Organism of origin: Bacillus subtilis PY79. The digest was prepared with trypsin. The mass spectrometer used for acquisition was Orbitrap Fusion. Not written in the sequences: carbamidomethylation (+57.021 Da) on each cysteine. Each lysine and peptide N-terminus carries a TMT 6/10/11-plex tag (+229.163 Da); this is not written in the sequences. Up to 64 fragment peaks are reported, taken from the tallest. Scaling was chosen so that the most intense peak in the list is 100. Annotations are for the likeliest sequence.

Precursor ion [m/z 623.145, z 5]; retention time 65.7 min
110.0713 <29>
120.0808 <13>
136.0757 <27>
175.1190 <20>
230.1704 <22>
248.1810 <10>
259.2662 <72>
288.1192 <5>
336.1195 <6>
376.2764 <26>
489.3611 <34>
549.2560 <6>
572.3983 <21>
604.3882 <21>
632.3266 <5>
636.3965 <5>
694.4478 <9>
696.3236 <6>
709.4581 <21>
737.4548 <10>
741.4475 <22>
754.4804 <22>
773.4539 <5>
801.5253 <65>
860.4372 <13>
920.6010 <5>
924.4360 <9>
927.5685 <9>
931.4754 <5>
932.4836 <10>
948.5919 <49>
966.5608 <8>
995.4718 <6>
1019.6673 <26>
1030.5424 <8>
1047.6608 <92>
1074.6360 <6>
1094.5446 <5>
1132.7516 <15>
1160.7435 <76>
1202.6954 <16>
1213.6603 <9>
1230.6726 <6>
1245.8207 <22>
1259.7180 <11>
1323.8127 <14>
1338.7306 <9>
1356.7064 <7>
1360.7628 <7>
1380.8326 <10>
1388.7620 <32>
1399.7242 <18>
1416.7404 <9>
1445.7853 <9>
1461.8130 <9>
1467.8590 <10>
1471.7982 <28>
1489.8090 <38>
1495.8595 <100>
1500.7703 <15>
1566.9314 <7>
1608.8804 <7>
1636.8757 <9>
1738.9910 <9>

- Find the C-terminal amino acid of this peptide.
  It is arginine (R).

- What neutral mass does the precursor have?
  Neutral mass: 3110.689 Da; formula: (m/z − 1.00728) × 5.

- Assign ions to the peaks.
  - y1+ +R, 175.1190
- y6+, 754.4804
- y8+ +PD, 966.5608
- y10+ +TY, 1230.6726
- y12+ +GE, 1416.7404
- b3+ +VKD, 801.5253
- b4+ +F, 948.5919
- b5+ +V, 1047.6608
- b6+ +L, 1160.7435
- b7+ +Y, 1323.8127
- b8+ +G, 1380.8326
- b9+ +D, 1495.8595
- y6-NH3+, 737.4548
- y13-NH3+, 1500.7703
- a4+, 920.6010
- a5+, 1019.6673
- a6+, 1132.7516
- a9+, 1467.8590
- internal TGE, 288.1192
- internal YGD, 336.1195
- F immonium, 120.0808
- Y immonium, 136.0757
- whole tag, 230.1704

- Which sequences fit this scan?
  * VKDFVLYGDVTGETYPDGRPIRR (confidence 99%)